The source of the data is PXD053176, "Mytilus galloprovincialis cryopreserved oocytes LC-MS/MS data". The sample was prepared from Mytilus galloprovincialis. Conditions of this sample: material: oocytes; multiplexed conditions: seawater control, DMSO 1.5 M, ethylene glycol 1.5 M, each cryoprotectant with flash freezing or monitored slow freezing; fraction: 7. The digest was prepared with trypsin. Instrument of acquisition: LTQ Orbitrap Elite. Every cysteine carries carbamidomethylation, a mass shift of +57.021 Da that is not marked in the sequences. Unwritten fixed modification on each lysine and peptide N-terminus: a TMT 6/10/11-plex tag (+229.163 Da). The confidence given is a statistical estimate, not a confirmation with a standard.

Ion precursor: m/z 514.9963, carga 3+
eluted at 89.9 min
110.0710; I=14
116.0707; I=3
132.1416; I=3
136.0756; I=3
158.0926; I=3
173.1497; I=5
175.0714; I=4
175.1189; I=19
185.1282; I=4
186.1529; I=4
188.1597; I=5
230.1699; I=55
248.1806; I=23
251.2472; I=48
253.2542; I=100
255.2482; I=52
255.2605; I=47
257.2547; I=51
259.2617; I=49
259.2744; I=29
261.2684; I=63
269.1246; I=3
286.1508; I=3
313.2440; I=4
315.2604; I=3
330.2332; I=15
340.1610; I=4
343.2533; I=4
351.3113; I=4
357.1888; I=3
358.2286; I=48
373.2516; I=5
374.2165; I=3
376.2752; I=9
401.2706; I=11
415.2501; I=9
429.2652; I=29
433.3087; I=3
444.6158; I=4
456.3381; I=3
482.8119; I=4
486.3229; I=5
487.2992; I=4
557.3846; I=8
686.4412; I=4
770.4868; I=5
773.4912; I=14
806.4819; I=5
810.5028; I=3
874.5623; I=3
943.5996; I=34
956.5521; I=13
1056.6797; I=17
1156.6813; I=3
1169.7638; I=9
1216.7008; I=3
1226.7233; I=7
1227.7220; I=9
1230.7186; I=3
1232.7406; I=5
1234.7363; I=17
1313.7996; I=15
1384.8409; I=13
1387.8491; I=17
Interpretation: KGEIGILAQR (90%)
Modifications: only the fixed ones
Mass error: +0.8 ppm
Share of listed intensity explained: 19%
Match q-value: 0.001
Source protein: Dynein heavy chain, axonemal (MGAL_10B085544, A0A8B6FT09)
Position in protein: 3202-3211
Precursor neutral mass: 1541.967 Da
Explained peaks:
y1-NH3	158.0926
y1	175.1189
intact tag	230.1699
y2-NH3	286.1508
y3-NH3	357.1888
y3	374.2165
y4	487.2992
y7	770.4868
b3	773.4912
b5	943.5996
y9	956.5521
b6	1056.6797
b7	1169.7638